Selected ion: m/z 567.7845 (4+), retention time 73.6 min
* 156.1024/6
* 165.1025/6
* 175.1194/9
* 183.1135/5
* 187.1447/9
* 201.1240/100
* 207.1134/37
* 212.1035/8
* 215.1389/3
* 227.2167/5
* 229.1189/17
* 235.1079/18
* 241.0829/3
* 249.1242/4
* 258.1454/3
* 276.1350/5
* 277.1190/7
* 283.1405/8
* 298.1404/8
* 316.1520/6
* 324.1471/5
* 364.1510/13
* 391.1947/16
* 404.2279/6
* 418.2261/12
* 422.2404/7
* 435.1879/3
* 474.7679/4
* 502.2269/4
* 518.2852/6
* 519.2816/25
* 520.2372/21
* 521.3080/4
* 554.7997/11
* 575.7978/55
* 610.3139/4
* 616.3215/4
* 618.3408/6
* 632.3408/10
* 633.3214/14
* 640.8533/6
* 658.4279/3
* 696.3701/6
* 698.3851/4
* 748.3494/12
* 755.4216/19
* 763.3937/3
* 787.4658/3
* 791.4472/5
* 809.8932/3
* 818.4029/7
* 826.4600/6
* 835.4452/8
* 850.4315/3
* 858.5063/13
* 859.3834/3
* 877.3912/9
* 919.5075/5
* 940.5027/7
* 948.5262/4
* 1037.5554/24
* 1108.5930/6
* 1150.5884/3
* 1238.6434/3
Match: IRELEGHISDLQEDLESER
Posterior probability: 99%
Alternatives: nothing close
Modifications: none
Formula: C94H154N28O37
Precursor mass error: +2.6 ppm
Bond coverage: 12 of 18
Neutral mass: 2267.109 Da
Stretches of unproven order: I1-G6, S17-E18
Annotation:
* 156.1024/6 <none>
* 165.1025/6 <none>
* 175.1194/9 <y1>
* 183.1135/5 <none>
* 187.1447/9 <none>
* 201.1240/100 <none>
* 207.1134/37 <none>
* 212.1035/8 <none>
* 215.1389/3 <none>
* 227.2167/5 <none>
* 229.1189/17 <none>
* 235.1079/18 <none>
* 241.0829/3 <none>
* 249.1242/4 <none>
* 258.1454/3 <none>
* 276.1350/5 <none>
* 277.1190/7 <none>
* 283.1405/8 <none>
* 298.1404/8 <internal ISD-18>
* 316.1520/6 <internal ISD>
* 324.1471/5 <none>
* 364.1510/13 <none>
* 391.1947/16 <y3>
* 404.2279/6 <none>
* 418.2261/12 <b7^2>
* 422.2404/7 <none>
* 435.1879/3 <none>
* 474.7679/4 <b8^2>
* 502.2269/4 <y4-18>
* 518.2852/6 <b9^2>
* 519.2816/25 <none>
* 520.2372/21 <y4>
* 521.3080/4 <none>
* 554.7997/11 <none>
* 575.7978/55 <b10^2>
* 610.3139/4 <none>
* 616.3215/4 <none>
* 618.3408/6 <none>
* 632.3408/10 <b11^2>
* 633.3214/14 <y5>
* 640.8533/6 <none>
* 658.4279/3 <none>
* 696.3701/6 <b12^2>
* 698.3851/4 <b6>
* 748.3494/12 <y6>
* 755.4216/19 <none>
* 763.3937/3 <none>
* 787.4658/3 <none>
* 791.4472/5 <none>
* 809.8932/3 <b14-17^2>
* 818.4029/7 <b14^2>
* 826.4600/6 <none>
* 835.4452/8 <b7>
* 850.4315/3 <none>
* 858.5063/13 <none>
* 859.3834/3 <y7-18>
* 877.3912/9 <y7>
* 919.5075/5 <none>
* 940.5027/7 <none>
* 948.5262/4 <b8>
* 1037.5554/24 <none>
* 1108.5930/6 <none>
* 1150.5884/3 <b10>
* 1238.6434/3 <none>

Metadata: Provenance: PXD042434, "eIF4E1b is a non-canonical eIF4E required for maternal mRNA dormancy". The biological material was derived from Danio rerio. Digestion of the proteins employed trypsin. Fragmentation | HCD.